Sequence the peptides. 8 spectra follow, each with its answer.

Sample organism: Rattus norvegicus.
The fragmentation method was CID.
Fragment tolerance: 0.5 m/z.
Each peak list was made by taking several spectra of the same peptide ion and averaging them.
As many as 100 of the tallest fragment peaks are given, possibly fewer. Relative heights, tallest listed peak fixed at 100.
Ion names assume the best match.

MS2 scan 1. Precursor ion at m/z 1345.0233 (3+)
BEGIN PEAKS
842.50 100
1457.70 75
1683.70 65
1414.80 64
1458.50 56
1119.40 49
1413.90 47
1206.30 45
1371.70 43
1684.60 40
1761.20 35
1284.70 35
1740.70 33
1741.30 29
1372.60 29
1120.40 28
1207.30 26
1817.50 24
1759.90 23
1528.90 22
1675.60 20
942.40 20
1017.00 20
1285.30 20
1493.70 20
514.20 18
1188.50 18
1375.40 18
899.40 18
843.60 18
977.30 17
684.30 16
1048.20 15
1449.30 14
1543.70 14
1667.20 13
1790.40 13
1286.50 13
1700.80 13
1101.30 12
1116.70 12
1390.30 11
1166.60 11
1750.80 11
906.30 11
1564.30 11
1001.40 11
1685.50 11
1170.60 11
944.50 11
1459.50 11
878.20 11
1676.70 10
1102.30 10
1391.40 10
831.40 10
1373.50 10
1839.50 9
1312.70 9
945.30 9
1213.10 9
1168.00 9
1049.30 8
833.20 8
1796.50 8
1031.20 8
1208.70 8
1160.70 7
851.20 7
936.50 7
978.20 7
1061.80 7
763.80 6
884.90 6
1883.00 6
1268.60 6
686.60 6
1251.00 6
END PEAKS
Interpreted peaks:
- y5, 514.20
- y7, 684.30
- y8, 831.40
- y17(2+), 842.50
- b9, 906.30
- y19(2+), 942.40
- y9, 944.50
- b10, 977.30
- b10 M+1, 978.20
- y11, 1116.70
- b12 or b23(2+), 1119.40
- y23(2+) or b24-H2O(2+), 1166.60
- b13-H2O, 1188.50
- b13, 1206.30
- b13 M+1, 1207.30
- y13, 1284.70
- y14, 1371.70
- b28(2+), 1375.40
- y28(2+), 1413.90
- y29(2+), 1457.70
- y30(2+), 1493.70
- y31(2+), 1528.90
- y32(2+), 1564.30
- b34(2+), 1675.60
- y17, 1683.70
- y17 M+1, 1684.60
- y36(2+), 1740.70
- b37(2+), 1817.50
- y38(2+), 1839.50
Plausible peptides:
  EILPTPPSAAAASPSPTLSDVFSLPSQSPAGDLFGLNPAGR, probability 0.99
Modifications: none | Bond coverage: 17 of 40 | Residues whose order the peaks leave open: E1-L3, P4-T5, P6-A9, P14-F22, S23-L24, P25-Q27, P29-A30, G31-D32, G35-L36, P38-R41

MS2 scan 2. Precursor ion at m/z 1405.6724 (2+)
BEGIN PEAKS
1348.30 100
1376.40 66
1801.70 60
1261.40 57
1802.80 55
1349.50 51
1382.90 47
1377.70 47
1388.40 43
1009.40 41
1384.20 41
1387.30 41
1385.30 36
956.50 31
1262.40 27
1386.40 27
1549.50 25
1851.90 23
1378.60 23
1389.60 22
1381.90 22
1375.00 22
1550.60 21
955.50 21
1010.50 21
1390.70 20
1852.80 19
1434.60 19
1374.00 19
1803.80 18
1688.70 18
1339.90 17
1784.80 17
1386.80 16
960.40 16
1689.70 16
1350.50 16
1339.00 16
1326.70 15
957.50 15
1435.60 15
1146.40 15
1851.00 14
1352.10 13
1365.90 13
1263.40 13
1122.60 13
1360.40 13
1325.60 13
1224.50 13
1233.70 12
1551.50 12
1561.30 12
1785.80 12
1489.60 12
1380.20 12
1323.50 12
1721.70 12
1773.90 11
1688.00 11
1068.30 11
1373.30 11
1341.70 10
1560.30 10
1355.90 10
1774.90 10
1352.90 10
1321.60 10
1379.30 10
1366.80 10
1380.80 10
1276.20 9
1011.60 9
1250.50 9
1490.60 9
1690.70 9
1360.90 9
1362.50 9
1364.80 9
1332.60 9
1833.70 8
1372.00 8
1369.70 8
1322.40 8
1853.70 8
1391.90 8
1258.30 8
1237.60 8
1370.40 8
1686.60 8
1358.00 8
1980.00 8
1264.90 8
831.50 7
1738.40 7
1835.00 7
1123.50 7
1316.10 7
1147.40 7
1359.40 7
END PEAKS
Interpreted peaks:
- b8, 960.40
- y8, 1009.40
- y8 M+1, 1010.50
- y9, 1122.60
- y9 M+1, 1123.50
- b9, 1146.40
- b9 M+1, 1147.40
- y10, 1250.50
- b10, 1261.40
- b10 M+1, 1262.40
- y11, 1321.60
- y11 M+1, 1322.40
- y22(2+), 1348.30
- b11-NH3, 1359.40
- b11, 1376.40
- y12, 1434.60
- y12 M+1, 1435.60
- b12, 1489.60
- b12 M+1, 1490.60
- b14, 1688.70
- b14 M+1, 1689.70
- b15, 1801.70
- b15 M+1, 1802.80
- y16, 1980.00
Plausible peptides:
  DRESTEIEWDDLAQLPFLTMC(cam)IK, probability 0.99
Modifications: carbamidomethylation on C21 | Bond coverage: 10 of 22 | Residues whose order the peaks leave open: R2-I7, P16-K23

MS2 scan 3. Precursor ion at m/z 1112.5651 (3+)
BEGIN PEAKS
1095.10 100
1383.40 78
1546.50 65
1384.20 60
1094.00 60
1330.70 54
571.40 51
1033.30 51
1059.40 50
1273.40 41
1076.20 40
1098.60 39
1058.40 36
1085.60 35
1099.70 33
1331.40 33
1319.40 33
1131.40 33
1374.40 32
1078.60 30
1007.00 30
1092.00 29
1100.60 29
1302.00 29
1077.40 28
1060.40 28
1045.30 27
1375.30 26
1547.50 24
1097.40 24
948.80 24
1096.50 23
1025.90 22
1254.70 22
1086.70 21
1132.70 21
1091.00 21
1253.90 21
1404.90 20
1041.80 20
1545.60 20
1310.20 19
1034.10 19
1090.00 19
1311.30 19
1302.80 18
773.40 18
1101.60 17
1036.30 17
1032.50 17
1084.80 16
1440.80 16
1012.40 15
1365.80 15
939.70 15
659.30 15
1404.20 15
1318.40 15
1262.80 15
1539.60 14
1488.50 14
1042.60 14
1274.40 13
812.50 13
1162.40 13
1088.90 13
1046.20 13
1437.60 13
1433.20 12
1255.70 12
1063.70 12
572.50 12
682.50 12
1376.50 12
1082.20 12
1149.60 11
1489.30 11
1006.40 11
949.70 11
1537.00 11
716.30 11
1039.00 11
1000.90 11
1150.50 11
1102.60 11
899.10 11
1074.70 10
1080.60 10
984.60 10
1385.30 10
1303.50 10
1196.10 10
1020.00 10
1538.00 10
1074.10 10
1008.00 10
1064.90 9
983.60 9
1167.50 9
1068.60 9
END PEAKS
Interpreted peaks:
- y5, 571.40
- y5 M+1, 572.50
- b9-H2O, 716.30
- y7, 812.50
- b21(2+), 899.10
- b24(2+), 1041.80
- y21(2+), 1094.00
- b25(2+), 1098.60
- b14, 1149.60
- y23(2+), 1196.10
- y11, 1254.70
- y11 M+1, 1255.70
- b28(2+), 1262.80
- y25(2+), 1273.40
- y26(2+), 1302.00
- b16, 1303.50
- b29(2+), 1319.40
- b30-H2O(2+), 1374.40
- b30(2+), 1383.40
- y13, 1440.80
- b32(2+), 1488.50
Plausible peptides:
  FGGGPGGFGGPGGFPGGGIHEVSVNQSLLQPLDVK, probability 0.99
Modifications: none | Bond coverage: 13 of 34 | Residues whose order the peaks leave open: F1-G9, P11-G12, G13-F14, P15-G16, G17-E21, S23-V24, Q26-L28, P31-L32, D33-K35

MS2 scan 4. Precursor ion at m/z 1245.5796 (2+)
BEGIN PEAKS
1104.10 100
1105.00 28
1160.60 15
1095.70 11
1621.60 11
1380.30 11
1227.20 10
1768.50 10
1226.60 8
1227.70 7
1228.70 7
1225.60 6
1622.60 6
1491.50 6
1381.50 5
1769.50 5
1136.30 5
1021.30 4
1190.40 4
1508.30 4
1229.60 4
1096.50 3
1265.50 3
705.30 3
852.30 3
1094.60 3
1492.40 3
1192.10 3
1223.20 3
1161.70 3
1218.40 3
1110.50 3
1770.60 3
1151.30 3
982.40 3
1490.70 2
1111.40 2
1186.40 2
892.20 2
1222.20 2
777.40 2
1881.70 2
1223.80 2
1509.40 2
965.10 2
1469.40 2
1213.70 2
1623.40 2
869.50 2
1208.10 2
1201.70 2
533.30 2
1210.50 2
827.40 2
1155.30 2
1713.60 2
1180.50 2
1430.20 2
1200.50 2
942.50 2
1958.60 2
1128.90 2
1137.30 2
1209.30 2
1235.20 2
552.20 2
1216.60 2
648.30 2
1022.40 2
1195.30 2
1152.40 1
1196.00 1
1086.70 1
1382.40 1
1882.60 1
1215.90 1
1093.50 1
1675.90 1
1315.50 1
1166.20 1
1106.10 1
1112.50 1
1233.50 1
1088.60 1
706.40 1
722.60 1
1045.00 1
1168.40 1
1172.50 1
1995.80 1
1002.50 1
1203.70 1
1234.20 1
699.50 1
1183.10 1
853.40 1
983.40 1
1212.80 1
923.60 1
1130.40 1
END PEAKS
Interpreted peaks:
- b7-NH3, 705.30
- b7-NH3 M+1, 706.40
- y7, 777.40
- b8-NH3, 852.30
- b8-NH3 M+1, 853.40
- y8, 892.20
- b9, 982.40
- b9 M+1, 983.40
- y9, 1021.30
- y9 M+1, 1022.40
- y19(2+), 1104.10
- b10, 1110.50
- y10, 1136.30
- y10 M+1, 1137.30
- y20(2+), 1160.60
- b11, 1225.60
- y11, 1265.50
- y12, 1380.30
- y12 M+1, 1381.50
- b13, 1469.40
- y13-NH3, 1491.50
- y13-NH3 M+1, 1492.40
- y13, 1508.30
- y13 M+1, 1509.40
- y14, 1621.60
- y14 M+1, 1622.60
- y15, 1768.50
- y15 M+1, 1769.50
- y16, 1881.70
- y16 M+1, 1882.60
Plausible peptides:
  GIIPNNLFLQDEDEDEDELSGK, probability 0.99
Modifications: none | Bond coverage: 12 of 21 | Residues whose order the peaks leave open: G1-I2, P4-N6, E16-K22

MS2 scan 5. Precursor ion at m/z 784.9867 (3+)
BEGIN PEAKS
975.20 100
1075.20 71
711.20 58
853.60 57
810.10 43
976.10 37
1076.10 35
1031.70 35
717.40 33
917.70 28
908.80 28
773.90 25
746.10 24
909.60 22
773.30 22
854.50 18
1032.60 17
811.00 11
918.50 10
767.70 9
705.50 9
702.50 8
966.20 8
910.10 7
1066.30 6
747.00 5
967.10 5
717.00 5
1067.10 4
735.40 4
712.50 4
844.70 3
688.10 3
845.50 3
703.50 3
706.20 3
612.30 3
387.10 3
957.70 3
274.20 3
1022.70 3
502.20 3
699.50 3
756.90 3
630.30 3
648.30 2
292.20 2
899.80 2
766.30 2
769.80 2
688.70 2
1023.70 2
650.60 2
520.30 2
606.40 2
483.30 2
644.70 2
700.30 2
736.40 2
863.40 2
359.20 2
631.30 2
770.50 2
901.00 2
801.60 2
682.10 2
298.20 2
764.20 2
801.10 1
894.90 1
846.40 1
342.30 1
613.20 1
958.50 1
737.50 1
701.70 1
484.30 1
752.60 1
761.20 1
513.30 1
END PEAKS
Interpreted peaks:
- b3-H2O, 274.20
- b3, 292.20
- y4, 483.30
- b5-H2O, 502.20
- b5, 520.30
- y20(3+) or b8-H2O, 717.40
- b8, 735.40
- b8 M+1, 736.40
- y14(2+), 810.10
- y17-NH3(2+) or y17-H2O(2+), 908.80
- y17(2+), 917.70
- y18(2+), 975.20
- y19(2+), 1031.70
- y20(2+), 1075.20
Plausible peptides:
  GFSLDASGLNCEDVDECDGNHR, probability 0.85
Modifications: none | Bond coverage: 6 of 21 | Residues whose order the peaks leave open: G1-F2, A6-G8, L9-D18, G19-R22

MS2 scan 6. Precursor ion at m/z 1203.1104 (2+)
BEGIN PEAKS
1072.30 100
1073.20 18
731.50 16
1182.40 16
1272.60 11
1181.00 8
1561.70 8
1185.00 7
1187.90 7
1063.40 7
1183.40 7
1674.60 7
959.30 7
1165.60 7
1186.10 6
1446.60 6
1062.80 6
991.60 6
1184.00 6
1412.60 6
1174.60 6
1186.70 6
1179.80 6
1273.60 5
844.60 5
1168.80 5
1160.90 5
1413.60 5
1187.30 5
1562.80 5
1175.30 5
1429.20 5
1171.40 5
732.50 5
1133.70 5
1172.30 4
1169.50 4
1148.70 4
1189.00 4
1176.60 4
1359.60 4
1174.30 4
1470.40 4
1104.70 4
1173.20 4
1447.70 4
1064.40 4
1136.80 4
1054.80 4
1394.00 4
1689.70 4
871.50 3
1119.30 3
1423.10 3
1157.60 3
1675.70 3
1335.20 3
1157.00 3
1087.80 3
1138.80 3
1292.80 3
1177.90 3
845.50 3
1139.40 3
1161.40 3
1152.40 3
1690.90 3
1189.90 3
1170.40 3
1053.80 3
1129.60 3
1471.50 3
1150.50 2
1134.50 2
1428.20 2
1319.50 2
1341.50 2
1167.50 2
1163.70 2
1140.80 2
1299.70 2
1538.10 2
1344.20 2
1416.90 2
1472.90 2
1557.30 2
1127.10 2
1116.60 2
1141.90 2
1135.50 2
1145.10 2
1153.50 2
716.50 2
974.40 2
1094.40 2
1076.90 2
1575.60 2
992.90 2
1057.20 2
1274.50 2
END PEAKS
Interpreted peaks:
- y7, 731.50
- y7 M+1, 732.50
- y9, 991.60
- y20(2+), 1072.30
- y11-H2O, 1157.60
- y12, 1272.60
- y12 M+1, 1273.60
- y13, 1359.60
Plausible peptides:
  FDPENIKDSSPLAFIPFSAGPR, probability 0.99
Modifications: none | Bond coverage: 5 of 21 | Residues whose order the peaks leave open: F1-D2, P3-S9, P11-A13, F14-I15, P16-R22

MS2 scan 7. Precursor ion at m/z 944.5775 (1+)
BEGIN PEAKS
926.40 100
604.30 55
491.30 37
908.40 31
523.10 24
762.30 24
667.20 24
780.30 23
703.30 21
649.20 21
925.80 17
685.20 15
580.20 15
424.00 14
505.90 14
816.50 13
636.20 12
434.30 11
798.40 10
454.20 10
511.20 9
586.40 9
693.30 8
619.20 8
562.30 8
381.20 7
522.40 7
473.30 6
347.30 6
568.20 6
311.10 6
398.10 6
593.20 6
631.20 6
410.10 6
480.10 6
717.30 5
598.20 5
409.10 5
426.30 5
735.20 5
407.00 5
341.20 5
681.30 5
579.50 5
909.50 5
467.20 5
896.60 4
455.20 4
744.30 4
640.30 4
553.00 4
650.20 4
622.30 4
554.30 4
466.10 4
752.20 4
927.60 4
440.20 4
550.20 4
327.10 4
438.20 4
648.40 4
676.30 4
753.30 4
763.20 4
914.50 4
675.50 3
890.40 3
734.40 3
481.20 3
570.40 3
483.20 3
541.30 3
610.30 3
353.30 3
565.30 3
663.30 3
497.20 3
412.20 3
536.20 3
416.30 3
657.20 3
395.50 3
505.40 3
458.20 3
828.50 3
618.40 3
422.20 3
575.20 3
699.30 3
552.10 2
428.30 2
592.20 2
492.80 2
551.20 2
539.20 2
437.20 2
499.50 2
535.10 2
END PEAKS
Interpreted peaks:
- y4, 434.30
- b5, 454.20
- y5, 491.30
- b6, 511.20
- b7-H2O, 580.20
- y6-H2O, 586.40
- y6, 604.30
- b8-H2O, 667.20
- b8, 685.20
- y7, 703.30
- b9-H2O, 780.30
- b9 or y8-H2O, 798.40
- y8, 816.50
- precursor-H2O, 926.40
Plausible peptides:
  GALVLGSSLK, probability 0.99
Modifications: none | Bond coverage: 6 of 9 | Residues whose order the peaks leave open: G1-A2, L9-K10

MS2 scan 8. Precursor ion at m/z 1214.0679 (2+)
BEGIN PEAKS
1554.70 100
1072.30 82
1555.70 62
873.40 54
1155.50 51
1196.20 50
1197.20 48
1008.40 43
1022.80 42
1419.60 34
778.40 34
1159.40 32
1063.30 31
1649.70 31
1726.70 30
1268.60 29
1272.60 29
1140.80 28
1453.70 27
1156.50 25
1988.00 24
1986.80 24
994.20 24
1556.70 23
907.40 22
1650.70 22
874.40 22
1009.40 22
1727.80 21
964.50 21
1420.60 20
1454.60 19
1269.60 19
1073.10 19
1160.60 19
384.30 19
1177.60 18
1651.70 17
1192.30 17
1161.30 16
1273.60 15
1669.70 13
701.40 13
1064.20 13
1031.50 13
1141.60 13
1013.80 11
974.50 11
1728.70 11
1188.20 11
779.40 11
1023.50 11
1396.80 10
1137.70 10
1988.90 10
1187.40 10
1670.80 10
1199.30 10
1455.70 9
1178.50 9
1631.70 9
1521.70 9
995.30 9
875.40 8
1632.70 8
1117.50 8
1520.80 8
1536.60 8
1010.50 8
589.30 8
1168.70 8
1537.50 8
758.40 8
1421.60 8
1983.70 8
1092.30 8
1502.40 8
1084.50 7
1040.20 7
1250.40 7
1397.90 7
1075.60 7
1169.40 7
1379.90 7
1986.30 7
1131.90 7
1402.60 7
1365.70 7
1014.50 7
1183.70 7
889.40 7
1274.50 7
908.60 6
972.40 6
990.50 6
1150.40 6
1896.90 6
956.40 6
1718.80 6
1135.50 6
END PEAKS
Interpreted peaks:
- b3, 384.30
- b6, 701.40
- b7, 758.40
- y7, 778.40
- y7 M+1, 779.40
- b8, 873.40
- b8 M+1, 874.40
- y8-H2O, 889.40
- y8, 907.40
- y8 M+1, 908.60
- b9-H2O, 956.40
- b9, 974.50
- y9-H2O, 990.50
- y18(2+), 994.20
- y9, 1008.40
- y9 M+1, 1009.40
- y19(2+), 1022.80
- b10, 1031.50
- y20(2+), 1072.30
- y10, 1155.50
- y10 M+1, 1156.50
- b11, 1159.40
- b11 M+1, 1160.60
- y11, 1268.60
- y11 M+1, 1269.60
- b12, 1272.60
- b12 M+1, 1273.60
- b13-NH3, 1402.60
- b13, 1419.60
- b13 M+1, 1420.60
- y13, 1453.70
- y13 M+1, 1454.60
- b14, 1520.80
- b14 M+1, 1521.70
- y14, 1554.70
- y14 M+1, 1555.70
- b15-H2O, 1631.70
- b15, 1649.70
- b15 M+1, 1650.70
- y15, 1669.70
- y15 M+1, 1670.80
- b16-H2O, 1718.80
- y16, 1726.70
- y16 M+1, 1727.80
- b17, 1896.90
- b18, 1983.70
- y18, 1986.80
- y18 M+1, 1988.00
Plausible peptides:
  FHVGPYGDTGQLFTESC(cam)SISPK, probability 0.99
Modifications: carbamidomethylation on C17 | Bond coverage: 15 of 21 | Residues whose order the peaks leave open: F1-H2, P5-Y6, S16-C17, I19-K22